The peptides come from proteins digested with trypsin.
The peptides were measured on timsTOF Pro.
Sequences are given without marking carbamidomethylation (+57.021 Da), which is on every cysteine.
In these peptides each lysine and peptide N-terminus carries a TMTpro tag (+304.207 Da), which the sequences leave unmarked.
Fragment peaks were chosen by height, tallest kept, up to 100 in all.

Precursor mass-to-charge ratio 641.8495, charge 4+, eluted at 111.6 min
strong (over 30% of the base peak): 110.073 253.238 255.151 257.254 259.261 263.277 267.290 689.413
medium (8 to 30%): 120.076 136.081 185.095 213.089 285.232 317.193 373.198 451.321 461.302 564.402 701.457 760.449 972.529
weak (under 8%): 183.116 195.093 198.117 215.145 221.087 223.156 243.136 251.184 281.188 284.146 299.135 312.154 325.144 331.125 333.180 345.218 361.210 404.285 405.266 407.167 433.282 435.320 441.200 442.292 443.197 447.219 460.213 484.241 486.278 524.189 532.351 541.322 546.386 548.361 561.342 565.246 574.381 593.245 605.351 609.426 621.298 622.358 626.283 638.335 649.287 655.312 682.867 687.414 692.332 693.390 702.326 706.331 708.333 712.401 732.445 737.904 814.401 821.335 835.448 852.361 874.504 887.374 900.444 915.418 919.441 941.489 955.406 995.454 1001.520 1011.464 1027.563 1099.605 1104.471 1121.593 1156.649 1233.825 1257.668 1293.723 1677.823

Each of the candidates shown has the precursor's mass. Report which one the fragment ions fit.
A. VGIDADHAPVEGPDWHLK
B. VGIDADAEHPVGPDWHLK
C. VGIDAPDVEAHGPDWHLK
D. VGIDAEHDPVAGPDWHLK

VGIDAPDVEAHGPDWHLK, listed as C. How many b and y ions match? 11 for A, 11 for B, 14 for C and 12 for D.

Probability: 99%
Peak identities:
110.073	imm H
689.413	b(4)
461.302	b(2)
564.402	y(2)
760.449	b(5)
972.529	b(7)
451.321	y(1)
701.457	y(3)
404.285	b(1)
407.167	internal HGPD
546.386	a(3)
574.381	b(3)
1099.605	y(6)
1156.649	y(7)
1293.723	y(8)
1677.823	b(14)
312.154	internal PDV
682.867	y(9) 2+
649.287	internal PDVEAH